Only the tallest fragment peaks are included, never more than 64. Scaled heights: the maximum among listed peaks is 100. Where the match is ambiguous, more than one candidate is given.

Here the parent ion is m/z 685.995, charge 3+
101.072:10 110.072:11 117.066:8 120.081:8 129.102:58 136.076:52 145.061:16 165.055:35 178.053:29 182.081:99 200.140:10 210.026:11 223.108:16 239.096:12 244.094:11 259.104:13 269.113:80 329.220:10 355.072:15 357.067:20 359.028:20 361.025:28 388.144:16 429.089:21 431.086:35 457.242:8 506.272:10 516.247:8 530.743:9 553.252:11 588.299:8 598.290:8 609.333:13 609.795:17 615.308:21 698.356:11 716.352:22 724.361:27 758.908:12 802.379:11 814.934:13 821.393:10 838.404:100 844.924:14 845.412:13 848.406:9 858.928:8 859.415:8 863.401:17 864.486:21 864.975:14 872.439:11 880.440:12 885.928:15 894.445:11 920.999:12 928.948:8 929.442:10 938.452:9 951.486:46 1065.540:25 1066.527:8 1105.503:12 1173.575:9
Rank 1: SGNEKVTM(+15.99)QNLNDRLASY
Match confidence: secure, 99%
Modified residues: oxidation on M8
Molecular formula: C84H138N26O32S
Calculated mass: 2054.9691 Da
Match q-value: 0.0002
Neutral mass: 2054.963 Da
Labelled peaks:
* 101.072 = Q immonium
* 117.066 = a2
* 136.076 = Y immonium
* 145.061 = b2
* 182.081 = y1
* 244.094 = internal NE
* 259.104 = b3
* 269.113 = y2
* 329.220 = internal KVT
* 388.144 = b4
* 516.247 = b5
* 553.252 = b10^2
* 588.299 = y10-18^2
* 598.290 = b6-17
* 609.333 = y5
* 609.795 = b11^2
* 615.308 = b6
* 698.356 = b7-18
* 716.352 = b7
* 724.361 = y6
* 802.379 = b14^2
* 821.393 = y7-17
* 838.404 = y7
* 858.928 = b15^2
* 863.401 = b8
* 885.928 = b16-17^2
* 894.445 = b16^2
* 928.948 = b17-18^2
* 929.442 = b17-17^2
* 951.486 = y8
* 1065.540 = y9
* 1105.503 = b10

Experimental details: Sample organism: Homo sapiens. Sample conditions: material: prefrontal cortex, sarkosyl-insoluble filament extract; clinical group: FTLD-TDP type C; extract: sarkosyl-insoluble, chymotrypsin digest; fraction: 4. The proteins were cleaved with chymotrypsin. Acquired on Q Exactive Plus with HCD.